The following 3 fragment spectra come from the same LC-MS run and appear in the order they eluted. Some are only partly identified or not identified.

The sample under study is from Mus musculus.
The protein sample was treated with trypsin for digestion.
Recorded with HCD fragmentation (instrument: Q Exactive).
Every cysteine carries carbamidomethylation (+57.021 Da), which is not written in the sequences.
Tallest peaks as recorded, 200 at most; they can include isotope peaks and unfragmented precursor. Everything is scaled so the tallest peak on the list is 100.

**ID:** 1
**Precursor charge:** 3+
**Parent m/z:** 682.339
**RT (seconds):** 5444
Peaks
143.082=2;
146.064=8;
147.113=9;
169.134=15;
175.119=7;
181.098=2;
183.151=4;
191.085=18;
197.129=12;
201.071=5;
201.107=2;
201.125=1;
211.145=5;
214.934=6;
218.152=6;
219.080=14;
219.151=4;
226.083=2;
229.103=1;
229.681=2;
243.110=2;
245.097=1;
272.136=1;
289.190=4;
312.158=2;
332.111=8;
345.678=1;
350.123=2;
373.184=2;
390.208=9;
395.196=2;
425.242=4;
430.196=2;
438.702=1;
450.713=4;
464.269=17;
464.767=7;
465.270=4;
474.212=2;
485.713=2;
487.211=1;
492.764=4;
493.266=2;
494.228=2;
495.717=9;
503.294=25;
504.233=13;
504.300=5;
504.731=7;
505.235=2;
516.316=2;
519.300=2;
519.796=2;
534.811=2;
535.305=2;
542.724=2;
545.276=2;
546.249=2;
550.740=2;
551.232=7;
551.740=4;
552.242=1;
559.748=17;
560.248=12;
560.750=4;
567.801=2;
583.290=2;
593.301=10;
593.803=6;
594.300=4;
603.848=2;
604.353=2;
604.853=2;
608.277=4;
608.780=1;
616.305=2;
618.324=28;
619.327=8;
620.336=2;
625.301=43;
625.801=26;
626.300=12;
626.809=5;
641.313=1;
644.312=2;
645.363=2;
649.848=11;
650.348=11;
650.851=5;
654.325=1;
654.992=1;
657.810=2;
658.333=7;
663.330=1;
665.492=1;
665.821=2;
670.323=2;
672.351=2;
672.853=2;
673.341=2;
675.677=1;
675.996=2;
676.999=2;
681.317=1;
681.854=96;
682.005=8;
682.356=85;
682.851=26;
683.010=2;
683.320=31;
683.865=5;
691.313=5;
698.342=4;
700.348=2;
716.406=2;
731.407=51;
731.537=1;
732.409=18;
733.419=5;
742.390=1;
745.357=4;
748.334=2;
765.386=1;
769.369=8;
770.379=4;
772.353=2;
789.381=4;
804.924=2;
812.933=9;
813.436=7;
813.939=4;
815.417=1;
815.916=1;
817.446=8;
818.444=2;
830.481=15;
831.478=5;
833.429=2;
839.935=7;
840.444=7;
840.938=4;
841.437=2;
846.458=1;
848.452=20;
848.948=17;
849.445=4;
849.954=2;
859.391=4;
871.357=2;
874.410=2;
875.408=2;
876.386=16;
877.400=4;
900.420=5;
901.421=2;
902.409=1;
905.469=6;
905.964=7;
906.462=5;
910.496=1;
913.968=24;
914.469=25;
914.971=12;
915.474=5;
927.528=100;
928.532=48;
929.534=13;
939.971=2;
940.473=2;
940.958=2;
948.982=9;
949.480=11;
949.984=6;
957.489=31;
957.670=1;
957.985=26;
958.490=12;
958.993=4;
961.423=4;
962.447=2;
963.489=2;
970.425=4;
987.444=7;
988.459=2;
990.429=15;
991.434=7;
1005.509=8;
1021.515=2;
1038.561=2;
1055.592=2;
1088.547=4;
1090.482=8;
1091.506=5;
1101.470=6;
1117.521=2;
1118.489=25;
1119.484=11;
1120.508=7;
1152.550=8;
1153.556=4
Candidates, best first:
  MSMANRGQNQPVLN[Deamidated]ITNR: 99%
Calculated monoisotopic mass: 2043.9942 Da | Backbone bonds with an ion: 15 of 17
Peak labels: 169.134 is internal PV-CO, 175.119 is y_1, 191.085 is a_2, 197.129 is internal PV, 201.071 is b_2-H2O, 219.080 is b_2, 243.110 is internal QN, 272.136 is y_2-NH3, 332.111 is b_3-H2O, 350.123 is b_3, 373.184 is y_3-NH3, 390.208 is y_3, 425.242 is internal PVLN[Deamidated], 438.702 is b_8^2, 464.269 is y_8^2, 464.767 is y_8^2 13C, 465.270 is y_8^2 13C2, 487.211 is b_9-NH3^2, 495.717 is b_9^2, 503.294 is y_4, 504.300 is y_4 13C, 519.300 is y_9-H2O^2, 550.740 is b_10-H2O^2, 551.232 is b_10-NH3^2, 559.748 is b_10^2, 560.248 is b_10^2 13C, 560.750 is b_10^2 13C2, 608.277 is b_11^2, 608.780 is b_11^2 13C, 618.324 is y_5, 619.327 is y_5 13C, 620.336 is y_5 13C2, 657.810 is b_12^2, 691.313 is b_6, 731.407 is y_6, 732.409 is y_6 13C, 733.419 is y_6 13C2, 748.334 is b_7, 812.933 is y_14^2, 813.436 is y_14^2 13C, 813.939 is y_14^2 13C2, 830.481 is y_7, 831.478 is y_7 13C, 839.935 is y_15-NH3^2, 840.444 is y_15-NH3^2 13C, 840.938 is y_15-NH3^2 13C2, 841.437 is y_15-NH3^2 13C3, 848.452 is y_15^2, 848.948 is y_15^2 13C, 849.445 is y_15^2 13C2, 849.954 is y_15^2 13C3, 876.386 is b_8, 905.469 is y_16-NH3^2, 905.964 is y_16-NH3^2 13C, 906.462 is y_16-NH3^2 13C2, 910.496 is y_8-NH3, 913.968 is y_16^2, 914.469 is y_16^2 13C, 914.971 is y_16^2 13C2, 915.474 is y_16^2 13C3, 927.528 is y_8, 928.532 is y_8 13C, 929.534 is y_8 13C2, 948.982 is y_17-NH3^2, 949.480 is y_17-NH3^2 13C, 949.984 is y_17-NH3^2 13C2, 957.489 is y_17^2, 957.985 is y_17^2 13C, 958.490 is y_17^2 13C2, 958.993 is y_17^2 13C3, 990.429 is b_9, 991.434 is b_9 13C, 1038.561 is y_9-NH3, 1055.592 is y_9, 1101.470 is b_10-NH3, 1118.489 is b_10, 1119.484 is b_10 13C

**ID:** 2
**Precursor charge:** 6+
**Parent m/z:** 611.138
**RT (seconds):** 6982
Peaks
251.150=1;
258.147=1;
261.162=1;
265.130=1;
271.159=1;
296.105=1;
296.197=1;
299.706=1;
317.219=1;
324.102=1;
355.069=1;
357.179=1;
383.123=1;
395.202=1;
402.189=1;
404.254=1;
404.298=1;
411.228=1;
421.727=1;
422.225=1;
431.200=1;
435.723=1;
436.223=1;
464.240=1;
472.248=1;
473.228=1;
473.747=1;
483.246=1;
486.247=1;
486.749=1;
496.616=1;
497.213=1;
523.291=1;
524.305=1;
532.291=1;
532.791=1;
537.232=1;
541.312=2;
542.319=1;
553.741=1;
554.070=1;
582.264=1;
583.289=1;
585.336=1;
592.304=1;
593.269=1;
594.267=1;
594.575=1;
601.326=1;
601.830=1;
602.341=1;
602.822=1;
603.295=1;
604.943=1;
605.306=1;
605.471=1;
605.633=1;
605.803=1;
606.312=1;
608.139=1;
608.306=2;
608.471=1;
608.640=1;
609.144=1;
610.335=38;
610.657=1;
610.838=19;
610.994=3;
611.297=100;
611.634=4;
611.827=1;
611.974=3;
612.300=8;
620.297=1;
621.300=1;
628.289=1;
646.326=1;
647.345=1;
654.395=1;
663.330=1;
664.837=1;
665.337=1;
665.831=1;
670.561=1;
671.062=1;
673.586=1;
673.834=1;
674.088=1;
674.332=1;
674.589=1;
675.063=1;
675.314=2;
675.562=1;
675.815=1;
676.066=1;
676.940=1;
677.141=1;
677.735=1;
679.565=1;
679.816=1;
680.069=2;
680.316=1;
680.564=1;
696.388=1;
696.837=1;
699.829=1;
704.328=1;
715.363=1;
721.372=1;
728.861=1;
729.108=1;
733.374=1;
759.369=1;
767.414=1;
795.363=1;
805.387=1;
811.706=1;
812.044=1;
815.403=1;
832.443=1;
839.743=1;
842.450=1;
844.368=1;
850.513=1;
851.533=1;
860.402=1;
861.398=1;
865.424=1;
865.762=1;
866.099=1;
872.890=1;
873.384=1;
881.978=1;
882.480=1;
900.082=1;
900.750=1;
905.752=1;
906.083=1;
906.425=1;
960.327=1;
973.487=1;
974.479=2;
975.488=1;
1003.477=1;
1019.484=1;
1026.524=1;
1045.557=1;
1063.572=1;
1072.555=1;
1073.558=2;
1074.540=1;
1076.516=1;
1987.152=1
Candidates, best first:
  [Formyl]-HVHAFIHTPTGTHFCEVEQMRNGPPVIHSGIK: 40%
Peak labels: 258.147 is internal SGI, 265.130 is b_2, 271.159 is y_5^2, 317.219 is y_3, 357.179 is internal VEQ, 395.202 is internal IHSG, 402.189 is b_3, 404.254 is y_4, 435.723 is b_7^2, 436.223 is b_7^2 13C, 473.228 is b_4, 486.247 is b_8^2, 486.749 is b_8^2 13C, 541.312 is y_5, 542.319 is y_5 13C, 592.304 is a_5, 608.139 is precursor-H2O^6, 608.306 is precursor-NH3^6, 608.471 is precursor-NH3^6 13C, 608.640 is precursor-NH3^6 13C2, 620.297 is b_5, 621.300 is b_5 13C, 654.395 is y_6, 715.363 is b_6-H2O, 733.374 is b_6, 767.414 is y_14^2, 850.513 is y_8, 865.424 is y_23^3, 865.762 is y_23^3 13C, 866.099 is y_23^3 13C2, 905.752 is b_23^3, 906.083 is b_23^3 13C, 906.425 is b_23^3 13C2, 1003.477 is b_26^3

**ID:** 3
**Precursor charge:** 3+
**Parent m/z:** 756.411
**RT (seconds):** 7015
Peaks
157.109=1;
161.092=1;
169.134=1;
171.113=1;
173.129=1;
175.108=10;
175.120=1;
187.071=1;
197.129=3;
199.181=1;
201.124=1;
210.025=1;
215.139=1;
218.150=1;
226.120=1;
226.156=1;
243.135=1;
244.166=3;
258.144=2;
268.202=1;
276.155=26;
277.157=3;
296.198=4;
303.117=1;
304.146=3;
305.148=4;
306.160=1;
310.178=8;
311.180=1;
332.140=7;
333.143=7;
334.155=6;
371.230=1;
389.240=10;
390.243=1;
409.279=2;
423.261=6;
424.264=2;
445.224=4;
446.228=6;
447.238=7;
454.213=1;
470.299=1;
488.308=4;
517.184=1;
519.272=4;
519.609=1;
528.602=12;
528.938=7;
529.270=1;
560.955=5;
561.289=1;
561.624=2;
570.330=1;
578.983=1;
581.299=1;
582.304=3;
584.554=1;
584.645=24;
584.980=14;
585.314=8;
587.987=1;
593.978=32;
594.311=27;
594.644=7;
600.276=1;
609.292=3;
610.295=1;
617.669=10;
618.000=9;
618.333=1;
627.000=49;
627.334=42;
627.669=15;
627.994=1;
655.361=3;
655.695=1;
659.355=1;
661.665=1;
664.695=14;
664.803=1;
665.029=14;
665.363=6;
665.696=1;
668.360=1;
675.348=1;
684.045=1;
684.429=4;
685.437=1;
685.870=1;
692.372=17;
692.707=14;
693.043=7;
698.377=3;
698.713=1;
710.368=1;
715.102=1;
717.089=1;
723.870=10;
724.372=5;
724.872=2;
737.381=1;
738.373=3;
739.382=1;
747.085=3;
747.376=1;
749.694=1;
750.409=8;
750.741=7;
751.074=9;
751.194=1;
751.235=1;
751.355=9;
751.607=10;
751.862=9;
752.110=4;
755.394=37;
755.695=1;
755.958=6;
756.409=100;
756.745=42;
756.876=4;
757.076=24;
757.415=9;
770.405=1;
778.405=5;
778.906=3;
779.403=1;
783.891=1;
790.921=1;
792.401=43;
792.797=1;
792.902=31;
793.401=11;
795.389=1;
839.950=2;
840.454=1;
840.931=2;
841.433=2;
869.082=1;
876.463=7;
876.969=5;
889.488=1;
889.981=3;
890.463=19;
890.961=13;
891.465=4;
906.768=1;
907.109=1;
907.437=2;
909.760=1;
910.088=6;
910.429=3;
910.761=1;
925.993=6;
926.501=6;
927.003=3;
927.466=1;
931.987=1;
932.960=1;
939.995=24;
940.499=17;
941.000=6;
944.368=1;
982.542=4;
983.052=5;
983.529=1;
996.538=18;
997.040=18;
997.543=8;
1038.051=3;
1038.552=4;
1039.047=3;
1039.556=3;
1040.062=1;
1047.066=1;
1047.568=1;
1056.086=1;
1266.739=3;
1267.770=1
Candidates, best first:
  RFLEEATRVSQEHPVVLTK[Formyl]: 85%
Calculated monoisotopic mass: 2266.2070 Da | Backbone bonds with an ion: 10 of 18
Peak labels: 175.108 is y_1, 258.144 is y_2-H2O, 276.155 is y_2, 277.157 is y_2 13C, 296.198 is internal PVV, 371.230 is y_3-H2O, 389.240 is y_3, 390.243 is y_3 13C, 409.279 is internal PVVL, 470.299 is y_4-H2O, 488.308 is y_4, 659.355 is b_11^2, 675.348 is b_5, 684.429 is y_6, 685.437 is y_6 13C, 723.870 is b_12^2, 724.372 is b_12^2 13C, 724.872 is b_12^2 13C2, 750.409 is precursor-H2O^3, 750.741 is precursor-H2O^3 13C, 751.074 is precursor-H2O^3 13C2, 756.409 is precursor^3, 756.745 is precursor^3 13C, 757.076 is precursor^3 13C2, 757.415 is precursor^3 13C3, 783.891 is b_13-NH3^2, 792.401 is b_13^2, 792.902 is b_13^2 13C, 793.401 is b_13^2 13C2, 840.931 is b_14^2, 841.433 is b_14^2 13C, 890.463 is b_15^2, 890.961 is b_15^2 13C, 891.465 is b_15^2 13C2, 925.993 is y_16^2, 926.501 is y_16^2 13C, 927.003 is y_16^2 13C2, 939.995 is b_16^2, 940.499 is b_16^2 13C, 941.000 is b_16^2 13C2, 996.538 is b_17^2, 997.040 is b_17^2 13C, 997.543 is b_17^2 13C2, 1038.051 is b_18-H2O^2, 1038.552 is b_18-H2O^2 13C, 1039.047 is b_18-H2O^2 13C2, 1039.556 is b_18-H2O^2 13C3, 1047.066 is b_18^2, 1047.568 is b_18^2 13C